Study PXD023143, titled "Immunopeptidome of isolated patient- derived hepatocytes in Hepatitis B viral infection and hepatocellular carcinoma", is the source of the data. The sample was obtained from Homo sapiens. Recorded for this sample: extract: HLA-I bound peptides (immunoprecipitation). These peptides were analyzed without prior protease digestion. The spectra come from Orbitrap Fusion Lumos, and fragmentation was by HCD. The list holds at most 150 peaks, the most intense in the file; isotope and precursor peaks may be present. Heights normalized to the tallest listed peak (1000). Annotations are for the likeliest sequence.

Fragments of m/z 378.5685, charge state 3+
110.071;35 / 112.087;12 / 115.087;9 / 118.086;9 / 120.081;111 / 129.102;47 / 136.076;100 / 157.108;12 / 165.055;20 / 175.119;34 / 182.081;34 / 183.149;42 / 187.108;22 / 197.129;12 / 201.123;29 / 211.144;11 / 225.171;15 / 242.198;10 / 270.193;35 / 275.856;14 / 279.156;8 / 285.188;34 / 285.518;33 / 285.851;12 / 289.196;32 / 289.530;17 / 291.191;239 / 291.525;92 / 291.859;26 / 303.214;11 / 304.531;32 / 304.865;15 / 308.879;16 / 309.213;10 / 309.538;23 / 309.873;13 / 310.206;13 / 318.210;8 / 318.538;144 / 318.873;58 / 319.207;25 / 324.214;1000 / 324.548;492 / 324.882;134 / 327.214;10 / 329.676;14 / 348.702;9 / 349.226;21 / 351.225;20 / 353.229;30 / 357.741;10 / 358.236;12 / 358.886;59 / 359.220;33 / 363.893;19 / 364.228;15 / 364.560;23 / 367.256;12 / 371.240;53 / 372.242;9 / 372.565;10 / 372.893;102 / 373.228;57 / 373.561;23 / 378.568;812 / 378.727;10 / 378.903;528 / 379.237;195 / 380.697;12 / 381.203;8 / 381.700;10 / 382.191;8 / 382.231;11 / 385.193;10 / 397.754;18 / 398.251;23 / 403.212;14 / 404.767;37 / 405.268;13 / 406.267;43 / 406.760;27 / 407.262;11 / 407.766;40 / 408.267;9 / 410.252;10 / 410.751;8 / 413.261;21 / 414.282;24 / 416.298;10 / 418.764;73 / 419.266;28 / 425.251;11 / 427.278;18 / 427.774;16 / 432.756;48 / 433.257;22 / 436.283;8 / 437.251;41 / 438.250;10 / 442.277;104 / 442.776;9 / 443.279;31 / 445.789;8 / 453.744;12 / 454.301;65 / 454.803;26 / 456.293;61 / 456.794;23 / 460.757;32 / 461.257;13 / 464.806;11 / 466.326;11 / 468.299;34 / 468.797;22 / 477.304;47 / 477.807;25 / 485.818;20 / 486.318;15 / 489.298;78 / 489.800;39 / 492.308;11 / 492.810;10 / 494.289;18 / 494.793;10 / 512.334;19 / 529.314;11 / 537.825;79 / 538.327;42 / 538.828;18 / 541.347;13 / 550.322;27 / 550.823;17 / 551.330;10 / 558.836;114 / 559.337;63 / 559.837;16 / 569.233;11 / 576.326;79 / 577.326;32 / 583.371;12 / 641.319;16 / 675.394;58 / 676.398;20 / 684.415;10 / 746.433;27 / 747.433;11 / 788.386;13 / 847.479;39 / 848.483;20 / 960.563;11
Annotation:
y1 182.081
y3 437.251
y6^2 382.231
y7^2 432.756
y8^2 489.298
b2 270.193
b3 371.240
b4 442.277
b5 541.347
b6^2 349.226
b7^2 427.278
y4-NH3 576.326
y5-NH3 675.394
y6-NH3 746.433
y7-NH3 847.479
y8-NH3 960.563
b3-H2O 353.229
b4-NH3 425.251
b7-NH3^2 418.764
b8-NH3^2 468.299
a2 242.198
a4 414.282
precursor-H2O^3 372.565
precursor-NH3^3 372.893
precursor^3 378.568
internal-AVR 327.214
imm(R-NH3) 112.087
imm(Y) 136.076
b3 13C 372.242
precursor-NH3^3 13C 373.228
precursor-NH3^3 13C2 373.561
precursor^3 13C 378.903
precursor^3 13C2 379.237
b7-NH3^2 13C 419.266
y7^2 13C 433.257
y3 13C 438.250
b4 13C 443.279
b8-NH3^2 13C 468.797
y8^2 13C 489.800
y4-NH3 13C 577.326
y5-NH3 13C 676.398
y6-NH3 13C 747.433
y7-NH3 13C 848.483
Hits:
1) RITAVRRVY, 99%
Intensity explained: 40%; Cleavages seen: 8 of 8; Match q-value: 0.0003; Order not shown by the fragments: none